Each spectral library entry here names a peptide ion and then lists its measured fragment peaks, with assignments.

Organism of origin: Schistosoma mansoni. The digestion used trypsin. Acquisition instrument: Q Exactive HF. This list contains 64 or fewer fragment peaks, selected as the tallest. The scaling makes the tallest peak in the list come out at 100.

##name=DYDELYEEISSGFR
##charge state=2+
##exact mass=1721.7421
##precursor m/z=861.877
m/z & Rel. Int. % & annotation \\
122.030 & 4 &  \\
129.102 & 5 &  \\
130.191 & 4 &  \\
136.075 & 24 & imm Y \\
147.088 & 7 &  \\
159.758 & 5 &  \\
160.272 & 5 &  \\
175.119 & 7 & y(1) \\
240.499 & 5 &  \\
245.077 & 22 & internal DE \\
251.102 & 38 & a(2) \\
279.097 & 20 & b(2) \\
284.799 & 7 &  \\
317.360 & 6 &  \\
365.553 & 7 &  \\
394.125 & 22 & b(3) \\
394.587 & 30 &  \\
394.628 & 32 &  \\
394.653 & 17 &  \\
414.714 & 7 &  \\
446.335 & 7 &  \\
553.272 & 23 & y(5) \\
607.629 & 9 &  \\
688.197 & 9 &  \\
705.474 & 10 &  \\
795.395 & 35 & y(7) \\
803.655 & 9 &  \\
924.440 & 47 & y(8) \\
1004.870 & 13 &  \\
1087.500 & 100 & y(9) \\
1200.584 & 20 & y(10) \\
1470.641 & 14 &  \\
1578.372 & 98 &  \\
1578.624 & 73 &  \\
Conf.: confident, 99%

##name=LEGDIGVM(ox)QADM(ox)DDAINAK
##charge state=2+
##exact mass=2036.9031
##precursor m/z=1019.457
m/z & Rel. Int. % & annotation \\
147.112 & 12 & y(1) \\
170.575 & 11 &  \\
183.172 & 12 &  \\
198.403 & 16 &  \\
198.414 & 45 &  \\
215.138 & 47 & a(2) \\
218.150 & 24 & y(2) \\
243.134 & 73 & b(2) \\
266.330 & 10 &  \\
276.100 & 11 &  \\
279.133 & 21 &  \\
288.272 & 11 &  \\
300.155 & 13 & b(3) \\
302.097 & 33 & internal EGD \\
326.335 & 10 &  \\
332.192 & 89 & y(3) \\
335.078 & 11 &  \\
335.545 & 10 &  \\
361.882 & 10 &  \\
369.177 & 16 &  \\
384.223 & 28 &  \\
397.172 & 19 & b(4)-H2O \\
400.020 & 19 &  \\
400.047 & 24 &  \\
400.079 & 26 &  \\
400.161 & 23 &  \\
400.200 & 16 &  \\
415.181 & 94 & b(4) \\
425.167 & 12 &  \\
452.753 & 12 &  \\
454.194 & 13 &  \\
459.369 & 12 &  \\
475.663 & 11 &  \\
500.271 & 12 &  \\
516.313 & 64 & y(5) \\
536.938 & 18 &  \\
571.275 & 15 &  \\
612.309 & 44 &  \\
617.720 & 13 &  \\
632.044 & 13 &  \\
638.536 & 15 &  \\
643.891 & 13 &  \\
644.944 & 14 &  \\
691.907 & 14 &  \\
720.159 & 14 &  \\
904.154 & 19 &  \\
944.443 & 20 &  \\
1008.422 & 20 & y(9) \\
1016.473 & 24 &  \\
1079.463 & 33 & y(10) \\
1137.483 & 17 &  \\
1164.173 & 24 &  \\
1190.507 & 27 & y(11)-NH3 \\
1226.574 & 26 &  \\
1290.560 & 28 & y(12)-CH4SO \\
1446.653 & 60 & y(14)-CH4SO \\
1447.638 & 30 &  \\
1511.649 & 31 &  \\
1599.970 & 34 &  \\
1600.161 & 100 &  \\
1600.423 & 78 &  \\
1600.778 & 37 &  \\
1842.416 & 26 &  \\
1955.163 & 24 &  \\
Conf.: confident, 99%